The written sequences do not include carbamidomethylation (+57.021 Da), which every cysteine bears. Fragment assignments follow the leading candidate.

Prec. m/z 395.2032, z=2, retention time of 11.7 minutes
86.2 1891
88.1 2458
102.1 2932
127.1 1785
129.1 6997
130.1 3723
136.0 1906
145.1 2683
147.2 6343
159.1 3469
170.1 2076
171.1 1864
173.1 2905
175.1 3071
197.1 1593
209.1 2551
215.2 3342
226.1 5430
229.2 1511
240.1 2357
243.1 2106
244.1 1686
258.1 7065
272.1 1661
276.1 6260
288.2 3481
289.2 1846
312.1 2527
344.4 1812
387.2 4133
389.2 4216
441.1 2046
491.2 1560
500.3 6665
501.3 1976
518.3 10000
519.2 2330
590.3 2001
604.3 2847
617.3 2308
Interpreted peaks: {"y1 +K": 147.2, "y2 +E": 276.1, "y3 +I": 389.2, "y4 +E": 518.3, "y5 +V": 617.3, "b2 +DG": 173.1, "b3 +V": 272.1, "y1-H2O": 129.1, "a1": 88.1, "a2": 145.1, "immonium L/I": 86.2, "y4 isotope": 519.2}
Interpretation: DGVEIEK
How sure: almost certain, 99%
Formula: C33H56N8O14
Calculated mass: 788.3916 Da
Mass error: +0.3 ppm
Explained intensity: 39%
Backbone bonds with an ion: 5 of 6
Protein's organism: Homo sapiens
Measured neutral mass: 788.392 Da
Stretches of unproven order: D1-G2

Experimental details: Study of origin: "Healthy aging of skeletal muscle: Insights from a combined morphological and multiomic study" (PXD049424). Taxon: Homo sapiens. Recorded for this sample: material: skeletal muscle biopsy; clinical group: healthy (no neuromuscular disorder); extract: whole tissue protein lysate, tryptic digest. Digestion was done with trypsin. Data were collected with HCD fragmentation on Orbitrap Fusion Lumos. Low-resolution MS/MS; allow 0.5 m/z on fragment masses.